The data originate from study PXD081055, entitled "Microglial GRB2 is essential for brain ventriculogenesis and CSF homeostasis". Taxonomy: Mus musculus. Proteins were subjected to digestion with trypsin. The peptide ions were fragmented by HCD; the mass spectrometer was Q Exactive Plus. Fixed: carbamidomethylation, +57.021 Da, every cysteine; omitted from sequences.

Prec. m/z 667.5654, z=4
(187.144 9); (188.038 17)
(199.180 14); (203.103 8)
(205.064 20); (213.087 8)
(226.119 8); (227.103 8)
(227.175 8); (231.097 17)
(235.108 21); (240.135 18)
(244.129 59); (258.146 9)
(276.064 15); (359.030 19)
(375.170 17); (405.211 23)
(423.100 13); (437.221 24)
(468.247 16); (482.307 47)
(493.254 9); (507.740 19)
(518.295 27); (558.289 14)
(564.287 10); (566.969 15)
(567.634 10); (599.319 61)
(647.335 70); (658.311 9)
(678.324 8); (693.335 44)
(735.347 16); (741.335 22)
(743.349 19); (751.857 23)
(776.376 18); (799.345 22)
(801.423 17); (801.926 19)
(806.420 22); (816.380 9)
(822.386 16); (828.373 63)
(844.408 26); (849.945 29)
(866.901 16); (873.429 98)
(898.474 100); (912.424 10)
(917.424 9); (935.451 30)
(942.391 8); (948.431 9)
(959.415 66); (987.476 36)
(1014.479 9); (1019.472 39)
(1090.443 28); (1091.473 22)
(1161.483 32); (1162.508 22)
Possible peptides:
1. LNQHAELETEEEEKNPEELTER - 0.99
Precursor error: +0.7 ppm
Bonds covered: 14 of 21
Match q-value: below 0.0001
Taxon: Mus musculus
Explained peaks:
- y3, 405.211
- y4, 518.295
- y5, 647.335
- y6, 776.376
- y7, 873.429
- y7²⁺, 437.221
- y8, 987.476
- y9²⁺, 558.289
- y12²⁺, 751.857
- y13²⁺, 816.380
- y14²⁺, 866.901
- b4, 493.254
- b5, 564.287
- b6, 693.335
- b7, 806.420
- b8, 935.451
- y11-H2O²⁺, 678.324
- y12-NH3²⁺, 743.349
- b9-NH3, 1019.472